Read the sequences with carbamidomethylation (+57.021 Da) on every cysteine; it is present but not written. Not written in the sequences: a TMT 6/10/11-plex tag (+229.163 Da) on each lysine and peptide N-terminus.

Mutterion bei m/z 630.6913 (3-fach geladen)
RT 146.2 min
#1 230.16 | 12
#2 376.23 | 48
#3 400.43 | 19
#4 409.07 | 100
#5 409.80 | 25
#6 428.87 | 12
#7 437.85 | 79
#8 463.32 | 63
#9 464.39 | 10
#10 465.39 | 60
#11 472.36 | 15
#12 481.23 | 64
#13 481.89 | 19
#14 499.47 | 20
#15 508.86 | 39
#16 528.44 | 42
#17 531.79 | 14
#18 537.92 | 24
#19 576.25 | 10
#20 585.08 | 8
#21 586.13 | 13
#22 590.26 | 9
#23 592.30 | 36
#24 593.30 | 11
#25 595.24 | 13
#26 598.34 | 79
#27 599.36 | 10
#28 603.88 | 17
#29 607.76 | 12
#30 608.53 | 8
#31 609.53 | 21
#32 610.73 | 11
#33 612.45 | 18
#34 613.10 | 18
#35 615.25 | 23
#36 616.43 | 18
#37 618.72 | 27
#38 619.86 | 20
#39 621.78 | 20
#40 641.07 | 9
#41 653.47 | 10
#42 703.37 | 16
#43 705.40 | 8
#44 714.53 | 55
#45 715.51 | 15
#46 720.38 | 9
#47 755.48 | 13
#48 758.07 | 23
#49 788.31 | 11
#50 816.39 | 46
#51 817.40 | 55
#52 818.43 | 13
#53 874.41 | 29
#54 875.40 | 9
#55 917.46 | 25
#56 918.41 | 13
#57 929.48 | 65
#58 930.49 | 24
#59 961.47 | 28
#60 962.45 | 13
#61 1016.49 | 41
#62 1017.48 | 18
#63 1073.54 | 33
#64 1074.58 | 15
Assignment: SSLEGLISGPQESK, probability 0.99
Modified residues: only the fixed ones; Monoisotopic mass: 1889.0512 Da; Precursor error: +0.5 ppm; Cleavages seen: 9 of 13; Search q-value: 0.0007; Protein: Nesprin-1 (Syne1, Q6ZWR6); Protein positions: 1243-1256; Measured neutral mass: 1889.052 Da; Order not shown by the fragments: S1-G5
Matched peaks:
376.23	y1 +K
463.32	y2 +S
592.30	y3 +E
720.38	y4 +Q
817.40	y5 +P
874.41	y6 +G
437.85	y6++
961.47	y7 +S
481.23	y7++
537.92	y8++ +I
703.37	b5
816.39	b6 +L
929.48	b7 +I
465.39	b7++
1016.49	b8 +S
508.86	b8++
1073.54	b9 +G
714.53	b12++ +PQE
758.07	b13++ +S
528.44	b9-H2O++
705.40	b12-H2O++
464.39	y2 isotope
593.30	y3 isotope
818.43	y5 isotope
875.40	y6 isotope
930.49	b7 isotope
962.45	y7 isotope
1017.48	b8 isotope

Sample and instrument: The analysed material came from Mus musculus. The digesting enzyme was trypsin. Fragmentation by CID; spectra measured on Orbitrap Fusion Lumos. Expect fragment mass errors of up to 0.5 m/z.